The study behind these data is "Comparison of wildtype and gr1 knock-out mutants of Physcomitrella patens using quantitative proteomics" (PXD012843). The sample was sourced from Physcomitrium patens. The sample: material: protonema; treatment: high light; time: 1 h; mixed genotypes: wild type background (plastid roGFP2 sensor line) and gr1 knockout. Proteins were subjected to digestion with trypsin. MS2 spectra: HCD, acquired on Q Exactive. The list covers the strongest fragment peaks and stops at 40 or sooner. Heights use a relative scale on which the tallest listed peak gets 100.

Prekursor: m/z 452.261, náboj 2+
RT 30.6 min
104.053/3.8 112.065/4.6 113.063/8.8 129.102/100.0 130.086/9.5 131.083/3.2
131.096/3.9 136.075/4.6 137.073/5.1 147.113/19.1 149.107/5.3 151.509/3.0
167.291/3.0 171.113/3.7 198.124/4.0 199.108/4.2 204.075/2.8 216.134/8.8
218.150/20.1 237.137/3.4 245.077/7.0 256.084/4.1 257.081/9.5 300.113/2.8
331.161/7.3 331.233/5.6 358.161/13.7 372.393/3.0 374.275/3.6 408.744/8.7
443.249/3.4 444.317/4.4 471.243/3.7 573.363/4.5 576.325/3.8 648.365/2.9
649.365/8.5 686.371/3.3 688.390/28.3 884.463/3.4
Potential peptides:
  SKDELIAK [very strong]
Modifications: none | Share of listed intensity explained: 71% | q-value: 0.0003 | Measured neutral mass: 902.507 Da
Explained peaks:
104.053/3.8[n/a] 112.065/4.6[n/a] 113.063/8.8[n/a] 129.102/100.0[y1-H2O] 130.086/9.5[y1-NH3] 131.083/3.2[n/a]
131.096/3.9[n/a] 136.075/4.6[n/a] 137.073/5.1[n/a] 147.113/19.1[y1] 149.107/5.3[n/a] 151.509/3.0[n/a]
167.291/3.0[n/a] 171.113/3.7[n/a] 198.124/4.0[b2-H2O] 199.108/4.2[b2-NH3] 204.075/2.8[n/a] 216.134/8.8[b2]
218.150/20.1[y2] 237.137/3.4[n/a] 245.077/7.0[n/a] 256.084/4.1[n/a] 257.081/9.5[n/a] 300.113/2.8[n/a]
331.161/7.3[b3] 331.233/5.6[y3] 358.161/13.7[internal-DEL] 372.393/3.0[n/a] 374.275/3.6[n/a] 408.744/8.7[y7++]
443.249/3.4[precursor-H2O++] 444.317/4.4[y4] 471.243/3.7[internal-DELI] 573.363/4.5[y5] 576.325/3.8[n/a] 648.365/2.9[n/a]
649.365/8.5[n/a] 686.371/3.3[b6] 688.390/28.3[y6] 884.463/3.4[n/a]